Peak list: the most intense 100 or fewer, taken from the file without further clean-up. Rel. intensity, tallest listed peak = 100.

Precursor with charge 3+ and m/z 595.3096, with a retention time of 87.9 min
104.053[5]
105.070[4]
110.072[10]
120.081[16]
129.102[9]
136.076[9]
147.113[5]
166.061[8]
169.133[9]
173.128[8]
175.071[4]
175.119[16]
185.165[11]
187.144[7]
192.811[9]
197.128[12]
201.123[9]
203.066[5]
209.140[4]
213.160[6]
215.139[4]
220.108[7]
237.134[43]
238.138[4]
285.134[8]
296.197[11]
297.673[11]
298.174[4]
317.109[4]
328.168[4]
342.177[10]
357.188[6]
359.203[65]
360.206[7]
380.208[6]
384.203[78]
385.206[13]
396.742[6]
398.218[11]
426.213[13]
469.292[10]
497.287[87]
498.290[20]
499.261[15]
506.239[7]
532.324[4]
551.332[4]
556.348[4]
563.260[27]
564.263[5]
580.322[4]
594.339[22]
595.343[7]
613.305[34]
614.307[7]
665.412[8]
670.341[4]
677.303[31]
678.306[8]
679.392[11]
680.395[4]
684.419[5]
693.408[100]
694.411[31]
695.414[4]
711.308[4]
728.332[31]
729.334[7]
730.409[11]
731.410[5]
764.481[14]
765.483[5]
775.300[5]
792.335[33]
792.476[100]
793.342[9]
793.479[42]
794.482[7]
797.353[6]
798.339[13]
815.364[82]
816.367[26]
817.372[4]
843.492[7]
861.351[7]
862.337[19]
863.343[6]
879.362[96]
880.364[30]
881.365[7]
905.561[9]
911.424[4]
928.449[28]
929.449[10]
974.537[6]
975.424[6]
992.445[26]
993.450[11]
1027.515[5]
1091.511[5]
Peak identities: y1 175.119; y3 359.203; y4 506.239; y5 563.260; y6 677.303; y7 792.335; y8 879.362; y9 992.445; y10 1091.511; b2 237.134; b3 384.203; b4 497.287; b5++ 297.673; b6 693.408; b7 792.476; b7++ 396.742; b8 905.561; y3-NH3 342.177; y5-CH4SO 499.261; y6-CH4SO 613.305; y7-CH4SO 728.332; y7-NH3 775.300; y8-CH4SO 815.364; y8-H2O 861.351; y8-NH3 862.337; y9-CH4SO 928.449; y9-NH3 975.424; y10-CH4SO 1027.515; a2 209.140; a4 469.292; a6 665.412; a7 764.481; internal PV-CO 169.133; internal IS-CO 173.128; internal SD-CO 175.071; internal VI-CO 185.165; internal PV 197.128; internal IS 201.123; internal SD 203.066; internal VI 213.160; internal HF 285.134; internal PVV 296.197; internal SDN 317.109; internal HFL 398.218; immonium M 104.053; immonium H 110.072; immonium F 120.081; b2 isotope 238.138; b5++ isotope 298.174; y3 isotope 360.206; b3 isotope 385.206; b4 isotope 498.290; y5 isotope 564.263; y6-CH4SO isotope 614.307; y6 isotope 678.306; b6 isotope 694.411; b6 2nd isotope 695.414; y7-CH4SO isotope 729.334; a7 isotope 765.483; y7 isotope 793.342; b7 isotope 793.479; b7 2nd isotope 794.482; y8-CH4SO isotope 816.367; y8-CH4SO 2nd isotope 817.372; y8-NH3 isotope 863.343; y8 isotope 880.364; y8 2nd isotope 881.365; y9-CH4SO isotope 929.449; y9 isotope 993.450
Candidate sequences: {"VHFLPVVISDNGM[Oxidation]PSR": "99%"}
Chemical formula: C79H126N22O23S
Theoretical neutral mass: 1782.9087 Da
Error: -1.0 ppm
Matched intensity: 87%
Bond coverage: 13 of 15
Protein match: Cadherin-5 (CDH5, P33151)
Species: Homo sapiens
Precursor neutral mass: 1782.907 Da
Residues whose order the peaks leave open: V1-H2, P14-S15

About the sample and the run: Source species: Homo sapiens. The sample: extract: depleted plasma, basic reversed-phase peptide fraction; fraction: 4. Enzyme used for proteolysis: trypsin. Fragmentation was carried out by HCD.